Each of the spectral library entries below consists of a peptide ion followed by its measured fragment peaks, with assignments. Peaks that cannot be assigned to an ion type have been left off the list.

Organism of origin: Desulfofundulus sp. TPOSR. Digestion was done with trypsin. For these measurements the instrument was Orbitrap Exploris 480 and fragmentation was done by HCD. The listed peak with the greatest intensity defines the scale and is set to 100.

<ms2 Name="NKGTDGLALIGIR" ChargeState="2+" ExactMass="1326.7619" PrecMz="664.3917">
<productMz>171.115 175.120 199.181 225.136 226.119 227.178 243.146 282.156 283.142 300.168 345.226 383.208 384.193 401.215 458.311 499.219 516.243 571.396 598.363 607.369 642.433 655.387 655.881 755.515 757.391 812.539 927.567 983.554 984.552 1028.617 1067.630 1068.619 1085.636</productMz>
<abundance>2 7 7 4 24 2 15 3 2 5 9 2 2 3 5 2 7 7 3 24 14 10 24 4 2 31 21 2 2 24 6 4 100</abundance>
<label>"GL internal" "y1+" "LI-CO internal" "b2-H2O+" "b2-NH3+" "LI internal" "b2+" "b3-H2O+" "b3-NH3+" "b3+" "y3+" "b4-H2O+" "b4-NH3+" "b4+" "y4+" "b5-NH3+" "b5+" "y5+" "y12-H2O++" "y12++" "y6+" "precursor-H2O++" "precursor-NH3++" "y7+" "b8+" "y8+" "y9+" "b10+" "b10+ 13C" "y10+" "y11-H2O+" "y11-NH3+" "y11+"</label>
</ms2>
Confidence: 0.99

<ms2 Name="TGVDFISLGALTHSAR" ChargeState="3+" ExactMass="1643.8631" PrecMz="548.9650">
<productMz>110.072 120.081 129.103 131.082 141.066 157.098 158.093 159.077 173.129 175.120 187.110 201.124 215.104 233.166 235.108 242.151 258.146 261.161 263.104 272.126 286.153 329.186 330.185 333.190 342.698 348.194 355.163 373.173 376.189 378.214 406.725 419.195 470.248 492.250 502.234 506.783 520.244 563.329 571.298 633.329 636.859 684.383 694.374 755.420 772.414 772.917 795.413 812.441 925.529 994.550 995.542 1012.557 1125.645</productMz>
<abundance>11 24 17 16 9 4 3 46 18 12 3 9 7 17 18 3 16 4 25 8 3 4 6 10 4 5 4 16 8 5 24 4 21 5 5 54 5 20 37 4 11 28 18 19 3 3 4 100 27 3 3 72 8</abundance>
<label>"immonium H" "immonium F" "GV-CO internal" "a2+" "b2-H2O+" "GV internal" "y1-NH3+" "b2+" "IS-CO internal" "y1+" "VD-CO internal" "IS internal" "VD internal" "FI-CO internal" "DF-CO internal" "LGA internal" "b3+" "FI internal" "DF internal" "GVD internal" "y5++" "SLGA internal" "FIS-H2O internal" "y3+" "y6++" "FIS internal" "b4-H2O+" "b4+" "DFI internal" "y7++" "y8++" "GVDF internal" "y4+" "a5+" "b5-H2O+" "y10++" "b5+" "y11++" "y5+" "b6+" "y12++" "y6+" "y13++" "y7+" "y15++" "y15++ 13C" "y8-NH3+" "y8+" "y9+" "y10-H2O+" "y10-NH3+" "y10+" "y11+"</label>
</ms2>
Confidence: 0.99

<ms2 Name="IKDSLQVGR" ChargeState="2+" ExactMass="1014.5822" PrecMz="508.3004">
<productMz>101.108 112.088 129.103 157.098 158.094 175.120 225.163 232.141 242.188 314.184 331.211 357.217 443.246 451.759 459.266 499.291 572.358 659.387 757.389 774.414 885.479 902.514</productMz>
<abundance>2 2 97 2 1 12 2 2 6 2 3 5 9 42 5 5 7 23 3 100 2 11</abundance>
<label>"immonium K" "immonium R-NH3" "VG-CO internal" "VG internal" "y1-NH3+" "y1+" "b2-NH3+" "y2+" "b2+" "y3-NH3+" "y3+" "b3+" "y8-NH3++" "y8++" "y4+" "precursor-H2O++" "y5+" "y6+" "y7-NH3+" "y7+" "y8-NH3+" "y8+"</label>
</ms2>
Confidence: 0.99

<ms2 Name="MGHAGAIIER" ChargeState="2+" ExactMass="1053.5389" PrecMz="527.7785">
<productMz>102.055 104.054 110.072 175.120 195.089 209.105 308.121 326.129 369.172 397.170 433.747 462.262 518.774 525.227 601.376 658.390 729.429 923.522</productMz>
<abundance>4 11 59 26 13 19 6 46 5 11 77 23 12 5 9 87 100 12</abundance>
<label>"immonium E" "immonium M" "immonium H" "y1+" "GH internal" "HA internal" "b3-H2O+" "b3+" "a4+" "b4+" "y8++" "y9++" "precursor-H2O++" "b6+" "y5+" "y6+" "y7+" "y9+"</label>
</ms2>
Confidence: 0.99

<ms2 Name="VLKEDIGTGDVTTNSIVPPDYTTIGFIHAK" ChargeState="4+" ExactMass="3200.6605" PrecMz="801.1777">
<productMz>110.072 120.082 129.103 136.076 147.114 169.135 185.094 185.166 197.130 201.124 202.084 203.105 213.161 216.100 218.152 310.141 315.168 331.128 355.211 373.174 414.238 416.219 468.302 486.258 514.770 515.275 564.305 574.254 585.330 606.320 615.356 656.349 672.386 675.305 681.862 682.365 698.415 721.385 721.880 730.386 755.441 756.881 765.897 779.920 785.475 856.487 886.520 987.557 1028.528 1127.594 1228.651 1265.661 1362.715 1459.762</productMz>
<abundance>5 4 23 11 4 3 4 8 4 5 2 2 5 3 4 8 7 2 5 2 3 3 3 4 3 4 2 2 5 3 3 3 20 3 4 4 6 6 7 100 2 7 4 11 7 3 7 6 12 6 3 3 9 20</abundance>
<label>"immonium H" "immonium F" "y1-H2O+" "immonium Y" "y1+" "VP-CO internal" "TT-H2O internal" "a2+" "VP internal" "y2-NH3+" "NS internal" "TT internal" "b2+" "TN internal" "y2+" "PPD internal" "NSI internal" "GTGD internal" "y3+" "KED internal" "NSIV internal" "VTTN internal" "y4+" "LKED internal" "b10++" "b10++ 13C" "b11++" "PPDYT internal" "b5+" "b12-NH3++" "y5+" "b13-H2O++" "y6+" "PPDYTT internal" "y12++" "y12++ 13C" "b6+" "y13-H2O++" "y13-NH3++" "y13++" "b7+" "b15-H2O++" "b15++" "y14++" "y7+" "b8+" "y8+" "y9+" "b10+" "b11+" "b12+" "y11+" "y12+" "y13+"</label>
</ms2>
Confidence: 0.99

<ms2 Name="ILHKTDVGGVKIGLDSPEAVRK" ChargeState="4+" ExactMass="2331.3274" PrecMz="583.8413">
<productMz>110.072 129.103 199.181 227.104 227.177 251.152 266.163 350.212 364.236 393.729 402.286 404.241 456.298 473.322 516.304 527.299 527.547 527.794 536.299 542.321 545.311 555.574 555.823 556.076 574.850 579.335 579.587 579.842 592.838 602.365 614.350 631.388 656.885 657.043 699.418 702.731 708.411 740.431 763.438 773.953 786.457 807.471 808.465 817.470 901.478 921.012 921.510 1020.589 1054.561 1071.582</productMz>
<abundance>31 34 92 7 33 12 12 100 19 30 14 10 27 52 7 46 32 24 9 10 7 7 16 11 8 7 9 9 7 50 14 9 11 20 54 32 11 11 20 27 13 8 20 34 9 11 14 13 28 7</abundance>
<label>"immonium H" "y1-H2O+" "a2+" "PE internal" "b2+" "LH internal" "HK internal" "y6++" "b3+" "y7++" "y3+" "b7++" "y4-NH3+" "y4+" "b15+++" "y20++++" "y20++++ 13C" "y20++++ 13C2" "y10++" "y16+++" "b16+++" "y21++++" "y21++++ 13C" "y21++++ 13C2" "b11++" "precursor-H2O++++" "precursor-NH3++++" "precursor-NH3++++ 13C" "y11++" "y5+" "y18+++" "b12++" "y12++" "y19+++" "y6+" "y20+++" "b6+" "y21+++" "y15++" "b15++" "y7+" "b7+" "b16-H2O++" "b16++" "y8+" "y18++" "b9+" "b10+" "y10-NH3+" "y10+"</label>
</ms2>
Confidence: 0.99